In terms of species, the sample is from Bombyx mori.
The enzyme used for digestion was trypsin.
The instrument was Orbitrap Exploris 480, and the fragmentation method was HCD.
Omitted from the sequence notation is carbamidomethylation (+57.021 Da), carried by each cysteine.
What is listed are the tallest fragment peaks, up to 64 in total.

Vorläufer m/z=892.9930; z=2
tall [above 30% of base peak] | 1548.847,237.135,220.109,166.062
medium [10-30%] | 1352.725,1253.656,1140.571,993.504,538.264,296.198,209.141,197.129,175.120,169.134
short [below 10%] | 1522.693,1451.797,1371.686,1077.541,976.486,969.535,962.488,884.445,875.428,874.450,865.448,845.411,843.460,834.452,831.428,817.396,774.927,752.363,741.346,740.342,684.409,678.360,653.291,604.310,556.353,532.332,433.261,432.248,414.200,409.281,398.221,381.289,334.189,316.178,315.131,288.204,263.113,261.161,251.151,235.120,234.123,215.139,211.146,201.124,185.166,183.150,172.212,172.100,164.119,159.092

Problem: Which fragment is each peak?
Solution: 175.120: y1, 538.264: y4, 653.291: y5, 752.363: y6, 865.448: y7, 993.504: y8, 1140.571: y9, 1253.656: y10, 1352.725: y11, 1451.797: y12, 1548.847: y13, 774.927: y13++, 843.460: y14++, 237.135: b2, 334.189: b3, 433.261: b4, 976.486: y8-NH3, 834.452: y14-H2O++, 316.178: b3-H2O, 209.141: a2, 169.134: int. PV-CO, 197.129: int. PV, 235.120: int. HP, 261.161: int. LF, 296.198: int. PVV, 409.281: int. PVVL, 556.353: int. PVVLF, 684.409: int. PVVLFQ

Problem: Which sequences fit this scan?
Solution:
#1 VHPVVLFQIVDAYER | 99%

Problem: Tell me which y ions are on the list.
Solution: y1, y4, y5, y6, y7, y8, y9, y10, y11, y12, y13 and y14.

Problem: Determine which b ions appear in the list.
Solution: b2, b3 and b4.

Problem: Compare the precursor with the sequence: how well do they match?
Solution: The calculated m/z is 892.9883, so the error is +5.2 ppm.